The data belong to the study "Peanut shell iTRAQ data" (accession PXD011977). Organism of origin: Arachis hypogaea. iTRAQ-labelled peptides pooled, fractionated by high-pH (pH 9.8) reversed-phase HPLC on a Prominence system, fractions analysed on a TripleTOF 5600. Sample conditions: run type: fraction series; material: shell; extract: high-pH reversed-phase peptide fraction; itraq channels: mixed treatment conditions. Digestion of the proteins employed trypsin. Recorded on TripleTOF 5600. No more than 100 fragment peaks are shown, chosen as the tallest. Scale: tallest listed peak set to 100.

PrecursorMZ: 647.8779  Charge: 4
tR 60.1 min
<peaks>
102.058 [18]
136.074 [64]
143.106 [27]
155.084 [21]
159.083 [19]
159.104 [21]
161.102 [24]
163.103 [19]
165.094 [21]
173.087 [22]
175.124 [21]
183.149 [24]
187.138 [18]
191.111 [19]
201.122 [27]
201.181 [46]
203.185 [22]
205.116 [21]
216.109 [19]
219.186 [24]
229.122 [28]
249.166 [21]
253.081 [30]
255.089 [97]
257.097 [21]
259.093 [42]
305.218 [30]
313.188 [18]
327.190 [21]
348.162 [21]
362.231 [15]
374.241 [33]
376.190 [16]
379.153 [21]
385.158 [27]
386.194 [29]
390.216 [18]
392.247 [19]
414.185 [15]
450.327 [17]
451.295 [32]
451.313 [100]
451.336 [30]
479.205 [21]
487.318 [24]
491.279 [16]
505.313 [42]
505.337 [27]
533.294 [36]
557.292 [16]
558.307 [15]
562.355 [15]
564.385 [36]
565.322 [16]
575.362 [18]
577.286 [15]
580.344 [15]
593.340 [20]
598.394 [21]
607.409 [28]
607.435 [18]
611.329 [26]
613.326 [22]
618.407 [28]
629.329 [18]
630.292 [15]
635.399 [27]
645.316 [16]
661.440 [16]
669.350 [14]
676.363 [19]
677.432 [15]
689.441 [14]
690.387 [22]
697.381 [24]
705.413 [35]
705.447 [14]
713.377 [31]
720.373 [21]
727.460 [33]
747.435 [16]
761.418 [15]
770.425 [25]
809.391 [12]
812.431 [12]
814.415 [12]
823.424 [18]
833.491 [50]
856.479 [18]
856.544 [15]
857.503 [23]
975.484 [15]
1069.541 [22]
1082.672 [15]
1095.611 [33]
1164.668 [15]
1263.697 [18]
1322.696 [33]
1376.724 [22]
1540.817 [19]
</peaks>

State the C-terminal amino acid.
K = lysine.

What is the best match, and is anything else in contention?
(+304.21)-SILSQFDVQALLLEYIK(+304.21)
Reliability: 0.99

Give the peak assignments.
- Imm-Y, 136.07
- b1, 392.25
- y1, 451.31
- b2-H2O, 487.32
- b2, 505.34
- y7²⁺, 598.39
- b3, 618.41
- b4, 705.45
- y3, 727.46
- b5, 833.49
- y6, 1082.67
- b7, 1095.61
- b10-NH3, 1376.72

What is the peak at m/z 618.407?
m/z 618.407: b3, the first 3 residues (SIL), charge 1+.